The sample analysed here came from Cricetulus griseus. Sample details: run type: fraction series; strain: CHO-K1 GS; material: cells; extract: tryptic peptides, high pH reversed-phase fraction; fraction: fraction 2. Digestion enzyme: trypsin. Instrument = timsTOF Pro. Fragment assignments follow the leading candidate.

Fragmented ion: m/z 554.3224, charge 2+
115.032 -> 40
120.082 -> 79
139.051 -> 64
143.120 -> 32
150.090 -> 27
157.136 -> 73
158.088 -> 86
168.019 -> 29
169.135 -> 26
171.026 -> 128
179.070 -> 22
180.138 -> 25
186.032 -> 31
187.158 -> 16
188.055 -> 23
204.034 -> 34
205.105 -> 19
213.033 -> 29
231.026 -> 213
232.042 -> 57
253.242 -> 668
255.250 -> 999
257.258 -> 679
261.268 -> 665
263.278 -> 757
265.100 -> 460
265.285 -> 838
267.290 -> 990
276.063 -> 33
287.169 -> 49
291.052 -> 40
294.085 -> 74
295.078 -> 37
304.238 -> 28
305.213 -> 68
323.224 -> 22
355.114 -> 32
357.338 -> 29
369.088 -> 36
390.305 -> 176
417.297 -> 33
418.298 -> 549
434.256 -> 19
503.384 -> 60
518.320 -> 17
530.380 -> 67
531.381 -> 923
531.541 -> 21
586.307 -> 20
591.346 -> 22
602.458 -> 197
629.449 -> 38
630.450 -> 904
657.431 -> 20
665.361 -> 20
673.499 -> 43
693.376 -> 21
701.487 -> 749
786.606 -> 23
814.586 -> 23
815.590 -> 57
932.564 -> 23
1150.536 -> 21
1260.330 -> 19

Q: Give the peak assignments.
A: {"b1 +[+304.2071]-I": 418.298, "b2 +L": 531.381, "b3 +V": 630.450, "b4 +A": 701.487, "y2-H2O": 276.063, "a1": 390.305, "a2": 503.384, "a3": 602.458, "tag ion": 305.213}

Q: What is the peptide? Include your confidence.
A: [+304.2071]-ILVALC[+57.0215]D
Est. probability: 0.90

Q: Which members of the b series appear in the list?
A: b1, b2, b3 and b4.